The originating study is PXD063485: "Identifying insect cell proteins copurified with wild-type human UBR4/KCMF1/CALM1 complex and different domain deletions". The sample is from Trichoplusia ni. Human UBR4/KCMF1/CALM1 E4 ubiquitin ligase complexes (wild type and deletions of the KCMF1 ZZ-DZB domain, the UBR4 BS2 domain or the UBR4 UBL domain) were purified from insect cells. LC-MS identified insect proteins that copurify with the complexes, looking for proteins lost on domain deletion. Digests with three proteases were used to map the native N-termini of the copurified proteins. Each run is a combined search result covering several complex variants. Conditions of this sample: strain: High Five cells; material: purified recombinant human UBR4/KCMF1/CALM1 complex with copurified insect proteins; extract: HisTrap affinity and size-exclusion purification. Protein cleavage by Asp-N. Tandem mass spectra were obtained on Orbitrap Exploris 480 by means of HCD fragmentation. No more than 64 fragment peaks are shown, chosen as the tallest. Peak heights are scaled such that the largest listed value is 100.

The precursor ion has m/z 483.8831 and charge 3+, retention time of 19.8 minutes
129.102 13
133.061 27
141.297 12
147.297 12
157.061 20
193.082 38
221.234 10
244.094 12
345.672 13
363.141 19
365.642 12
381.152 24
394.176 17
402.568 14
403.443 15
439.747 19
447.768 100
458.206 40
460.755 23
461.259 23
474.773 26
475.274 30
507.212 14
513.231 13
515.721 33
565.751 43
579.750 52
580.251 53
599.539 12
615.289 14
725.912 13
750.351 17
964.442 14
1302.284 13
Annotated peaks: [(193.082, "y2"), (244.094, "b2"), (381.152, "b3"), (458.206, "b7++"), (515.721, "b8++"), (579.750, "b9++"), (363.141, "b3-H2O"), (507.212, "b8-NH3++"), (580.251, "b9++ isotope")]
Best candidate: DQHYTNRDQVSS
Assignment confidence: almost certain, 99%
Alternatives: none in contention
PTMs: none
Formula: C58H88N20O24
Calculated monoisotopic mass: 1448.6280 Da
Precursor mass error: -0.4 ppm
Matched intensity: 35%
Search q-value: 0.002
Protein's organism: Trichoplusia ni
Neutral mass: 1448.627 Da
Order not fixed by the main ion series: D1-Q2, Y4-R7